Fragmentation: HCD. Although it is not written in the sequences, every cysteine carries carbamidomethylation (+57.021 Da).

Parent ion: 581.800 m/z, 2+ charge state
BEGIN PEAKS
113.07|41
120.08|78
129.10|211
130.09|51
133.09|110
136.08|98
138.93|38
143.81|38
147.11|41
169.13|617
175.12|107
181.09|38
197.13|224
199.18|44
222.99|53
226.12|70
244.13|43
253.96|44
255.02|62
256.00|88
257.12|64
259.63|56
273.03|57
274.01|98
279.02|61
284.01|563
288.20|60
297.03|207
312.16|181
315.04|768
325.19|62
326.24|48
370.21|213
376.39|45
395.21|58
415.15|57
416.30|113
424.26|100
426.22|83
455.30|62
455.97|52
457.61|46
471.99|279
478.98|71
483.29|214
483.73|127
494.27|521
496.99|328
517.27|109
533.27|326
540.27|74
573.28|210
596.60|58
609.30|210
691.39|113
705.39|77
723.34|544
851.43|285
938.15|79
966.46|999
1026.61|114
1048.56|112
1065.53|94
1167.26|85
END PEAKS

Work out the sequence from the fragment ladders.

The precursor, m/z 581.800 with charge state 2+, has neutral mass 1161.585 Da.

y ladder, read from the C-terminal end, beginning with water plus a proton (19.018):
y1 175.12: +156.10 = R
y3 395.21: +220.09 = a mass that would fit G + Y
y4 494.27: +99.06 = V
y5 609.30: +115.03 = D
y6 723.34: +114.04 = N
y7 851.43: +128.09 = K
y8 966.46: +115.03 = D
y9 1065.53: +99.07 = V
What is left from the last y ion to MH+: 97.06 = P

b series (read from the N-terminus; start 1.007, a proton):
b2 197.13: +196.12 = a mass that would fit P + V
b3 312.16: +115.03 = D

These steps get as far as PVDKNDV(220.09 Da)R, leaving the gaps open.

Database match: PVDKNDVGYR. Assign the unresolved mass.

The gap of 220.09 is GY, calculated 220.085.
Calculated mass 1161.578 Da; observed 1161.585 Da.

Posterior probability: 90%
Assigned peaks:
- immonium Y, 136.08
- a2, 169.13
- y1, 175.12
- b2, 197.13
- internal-DK, 244.13
- b3, 312.16
- y3, 395.21
- y7^2, 426.22
- y8^2, 483.73
- y4, 494.27
- y9^2, 533.27
- precursor-NH3^2, 573.28
- y5, 609.30
- y6, 723.34
- y7, 851.43
- y8, 966.46
- y9, 1065.53